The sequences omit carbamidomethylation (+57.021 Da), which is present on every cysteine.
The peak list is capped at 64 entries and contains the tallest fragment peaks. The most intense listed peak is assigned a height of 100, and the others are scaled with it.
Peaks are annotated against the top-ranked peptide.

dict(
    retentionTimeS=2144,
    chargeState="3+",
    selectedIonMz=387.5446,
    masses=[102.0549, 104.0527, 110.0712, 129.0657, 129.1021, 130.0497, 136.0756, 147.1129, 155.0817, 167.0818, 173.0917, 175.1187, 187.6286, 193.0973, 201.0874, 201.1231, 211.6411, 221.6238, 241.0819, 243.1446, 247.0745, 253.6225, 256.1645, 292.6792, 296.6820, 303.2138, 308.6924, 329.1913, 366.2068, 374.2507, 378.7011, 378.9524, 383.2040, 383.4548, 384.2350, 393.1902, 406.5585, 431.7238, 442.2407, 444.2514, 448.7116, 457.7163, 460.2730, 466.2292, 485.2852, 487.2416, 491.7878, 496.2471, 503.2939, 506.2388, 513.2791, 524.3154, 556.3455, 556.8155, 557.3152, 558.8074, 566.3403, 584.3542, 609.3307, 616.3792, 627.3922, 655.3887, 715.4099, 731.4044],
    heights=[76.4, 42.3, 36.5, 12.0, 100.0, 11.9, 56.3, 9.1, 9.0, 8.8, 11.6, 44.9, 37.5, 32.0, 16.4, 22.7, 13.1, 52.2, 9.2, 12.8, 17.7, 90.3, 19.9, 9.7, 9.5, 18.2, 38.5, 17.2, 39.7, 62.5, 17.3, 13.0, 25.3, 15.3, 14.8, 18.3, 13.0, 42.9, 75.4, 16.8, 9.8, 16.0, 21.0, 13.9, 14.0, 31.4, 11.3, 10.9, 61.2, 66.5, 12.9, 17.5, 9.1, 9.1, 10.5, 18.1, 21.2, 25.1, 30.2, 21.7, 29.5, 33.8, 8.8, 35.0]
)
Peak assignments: y4^2 at 253.6225; y4-CH4SO at 442.2407; y4 at 506.2388; y4-CH4SO^2 at 221.6238; y1 at 175.1187; Imm-M at 104.0527; b7 at 655.3887; a7 at 627.3922; b6 at 584.3542; b6-H2O at 566.3403; y3 at 393.1902; y3-CH4SO at 329.1913; b4 at 384.2350; y5-CH4SO at 513.2791; b6^2 at 292.6792
Sequence: GGLRVTAP[+15.9949]AM[+15.9949]R, probability 90%
Modifications: oxidation on P8 and oxidation on M10
Elemental formula: C47H85N17O15S
Matched intensity: 32%
Backbone bonds with an ion: 5 of 10
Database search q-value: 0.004
Order not fixed by the main ion series: G1-R4, V5-T6, A9-M10

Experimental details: Digestion of the proteins employed trypsin. Note that the data were acquired on Orbitrap Exploris 480 with HCD fragmentation.